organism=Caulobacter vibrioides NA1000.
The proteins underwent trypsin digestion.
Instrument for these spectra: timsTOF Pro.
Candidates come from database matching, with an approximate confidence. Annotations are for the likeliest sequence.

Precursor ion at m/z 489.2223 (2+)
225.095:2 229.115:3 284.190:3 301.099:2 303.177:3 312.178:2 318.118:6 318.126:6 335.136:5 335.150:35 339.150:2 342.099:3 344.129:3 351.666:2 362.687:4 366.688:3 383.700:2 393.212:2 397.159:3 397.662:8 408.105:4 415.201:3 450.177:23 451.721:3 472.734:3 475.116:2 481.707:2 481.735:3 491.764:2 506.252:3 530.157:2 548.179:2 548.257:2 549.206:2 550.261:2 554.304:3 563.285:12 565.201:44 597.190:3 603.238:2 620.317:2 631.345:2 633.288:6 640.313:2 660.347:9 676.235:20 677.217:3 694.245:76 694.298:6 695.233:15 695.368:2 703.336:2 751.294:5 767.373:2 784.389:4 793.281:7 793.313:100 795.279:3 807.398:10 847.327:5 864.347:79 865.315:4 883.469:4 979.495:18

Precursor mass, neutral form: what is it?
That works out to 976.430 Da: (m/z − 1.00728) × 2.

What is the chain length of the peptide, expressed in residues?
Its length is 8 residues.

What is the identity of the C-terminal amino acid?
Arginine [R].

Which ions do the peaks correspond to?
793.313 → y6
864.347 → y7
694.245 → y5
565.201 → y4
335.150 → y2
450.177 → y3
676.235 → y5-H2O
318.126 → y2-NH3
847.327 → y7-NH3
677.217 → y5-NH3
397.159 → y6^2
229.115 → int. VE
548.179 → y4-NH3

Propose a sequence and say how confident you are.
1. IAVEDDC(+57.02)R [99%]

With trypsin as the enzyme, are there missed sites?
No site was missed.

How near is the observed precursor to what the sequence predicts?
Theoretical m/z = 489.2215, thus error = +1.7 ppm.

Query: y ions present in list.
y2, y3, y4, y5, y6 and y7.

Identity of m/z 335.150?
Peak at m/z 335.150, assigned y2: the last 2 residues (CR), charge 1+.